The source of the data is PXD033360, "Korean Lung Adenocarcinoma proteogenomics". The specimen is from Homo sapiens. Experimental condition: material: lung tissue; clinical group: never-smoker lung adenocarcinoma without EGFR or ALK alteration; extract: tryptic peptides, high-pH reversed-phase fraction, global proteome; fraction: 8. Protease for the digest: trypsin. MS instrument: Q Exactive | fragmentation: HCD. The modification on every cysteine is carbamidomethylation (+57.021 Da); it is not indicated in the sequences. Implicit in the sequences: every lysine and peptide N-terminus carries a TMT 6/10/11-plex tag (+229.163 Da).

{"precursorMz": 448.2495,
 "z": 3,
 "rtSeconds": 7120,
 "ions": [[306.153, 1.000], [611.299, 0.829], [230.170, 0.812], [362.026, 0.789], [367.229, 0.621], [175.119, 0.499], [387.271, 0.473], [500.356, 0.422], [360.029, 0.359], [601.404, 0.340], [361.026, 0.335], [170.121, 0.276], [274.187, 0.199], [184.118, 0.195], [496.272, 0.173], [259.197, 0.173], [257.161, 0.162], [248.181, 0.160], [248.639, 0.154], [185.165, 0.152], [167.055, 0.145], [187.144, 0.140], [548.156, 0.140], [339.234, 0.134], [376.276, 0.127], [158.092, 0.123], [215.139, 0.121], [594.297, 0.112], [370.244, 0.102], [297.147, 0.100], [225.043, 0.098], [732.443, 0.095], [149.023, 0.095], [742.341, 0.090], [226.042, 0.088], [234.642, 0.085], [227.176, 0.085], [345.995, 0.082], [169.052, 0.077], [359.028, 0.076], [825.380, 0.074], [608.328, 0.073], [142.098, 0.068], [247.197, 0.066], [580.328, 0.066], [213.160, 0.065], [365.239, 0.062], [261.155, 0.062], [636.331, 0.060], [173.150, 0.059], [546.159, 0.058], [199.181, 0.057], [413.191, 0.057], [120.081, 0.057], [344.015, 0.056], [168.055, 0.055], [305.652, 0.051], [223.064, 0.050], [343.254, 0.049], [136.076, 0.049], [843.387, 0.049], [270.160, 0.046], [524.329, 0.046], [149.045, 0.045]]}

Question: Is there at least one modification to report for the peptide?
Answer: No, nothing to report.

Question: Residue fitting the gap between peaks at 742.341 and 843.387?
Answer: The residue mass of threonine (T) is 101.048, which matches the gap of 101.046.

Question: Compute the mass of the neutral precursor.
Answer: Multiplying (m/z − 1.00728) by 3 gives a neutral mass of 1341.727 Da.

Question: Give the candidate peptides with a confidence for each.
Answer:
1. HEDMTLLVR, probability 99%

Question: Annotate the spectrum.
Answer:
m/z 158.092: y1-17
m/z 175.119: y1
m/z 184.118: b1^2
m/z 185.165: int. LV-28
m/z 187.144: int. TL-28
m/z 199.181: int. LL-28
m/z 213.160: int. LV
m/z 215.139: int. TL
m/z 227.176: int. LL
m/z 230.170: intact tag
m/z 248.639: b2^2
m/z 257.161: y2-17
m/z 274.187: y2
m/z 297.147: b3-18^2
m/z 306.153: b3^2
m/z 339.234: a1
m/z 367.229: b1
m/z 370.244: y3-17
m/z 387.271: y3
m/z 413.191: b5-18^2
m/z 496.272: b2
m/z 500.356: y4
m/z 601.404: y5
m/z 611.299: b3
m/z 732.443: y6
m/z 742.341: b4
m/z 825.380: b5-18
m/z 843.387: b5